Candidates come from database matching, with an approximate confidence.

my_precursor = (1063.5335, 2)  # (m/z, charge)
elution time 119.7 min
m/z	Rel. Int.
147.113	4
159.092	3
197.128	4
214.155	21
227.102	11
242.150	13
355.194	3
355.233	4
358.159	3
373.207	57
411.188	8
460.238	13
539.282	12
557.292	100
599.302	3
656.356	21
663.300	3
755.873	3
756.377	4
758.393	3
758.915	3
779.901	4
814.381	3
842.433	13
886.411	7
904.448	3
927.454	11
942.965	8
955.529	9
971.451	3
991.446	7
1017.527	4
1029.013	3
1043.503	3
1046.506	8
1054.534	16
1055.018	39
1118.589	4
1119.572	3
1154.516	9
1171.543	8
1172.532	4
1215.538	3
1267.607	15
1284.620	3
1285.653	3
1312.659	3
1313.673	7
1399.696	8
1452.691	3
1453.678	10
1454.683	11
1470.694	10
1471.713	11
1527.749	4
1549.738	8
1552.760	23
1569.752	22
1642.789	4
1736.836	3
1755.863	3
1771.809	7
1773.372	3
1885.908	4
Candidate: QIIEDQSGHYIWVPSPEK, confident, 99%
Calculated mass: 2125.0480 Da
Share of listed intensity explained: 85%
Species: Homo sapiens
Measured neutral mass: 2125.052 Da
Residues whose order the peaks leave open: Q1-I2, G8-H9, P16-E17
Assigned peaks: 557.292 y5, 373.207 y3, 1055.018 precursor-NH3++, 1552.760 b13-NH3, 1569.752 b13, 214.155 a2, 656.356 y6, 1054.534 precursor-H2O++, 1267.607 b11-NH3, 242.150 b2, 842.433 y7, 460.238 y4, 539.282 y5-H2O, 1454.683 b12-NH3 iso1, 227.102 internal PE, 1470.694 b12, 1453.678 b12-NH3, 1154.516 b10-NH3, 955.529 y8, 1171.543 b10, 942.965 y16++, 1399.696 y12, 411.188 internal PSPE, 886.411 y15++, 1771.809 y15, 991.446 b9-NH3, 147.113 y1, 197.128 internal VP, 1527.749 y13, 1642.789 y14, 1118.589 y9, 355.233 b3, 756.377 y13-NH3++ iso1, 1312.659 y11, 599.302 b5, 355.194 y3-H2O, 1736.836 b15-NH3, 1284.620 b11, 159.092 immonium W, 755.873 y13-NH3++, 358.159 internal IED, 1452.691 b12-H2O, 814.381 b7

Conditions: Sample origin: Homo sapiens. Allele-specific transcription factor binding at colorectal cancer risk SNPs was mapped by DNA pulldown of nuclear extracts from colorectal cancer cell lines with reference or alternate allele oligonucleotides, followed by quantitative proteomics. The design compares the two alleles of each SNP, with rs1800734 studied in most depth across three cell lines. Sample details: strain: LoVo. The digesting enzyme was trypsin. The fragments were produced by HCD.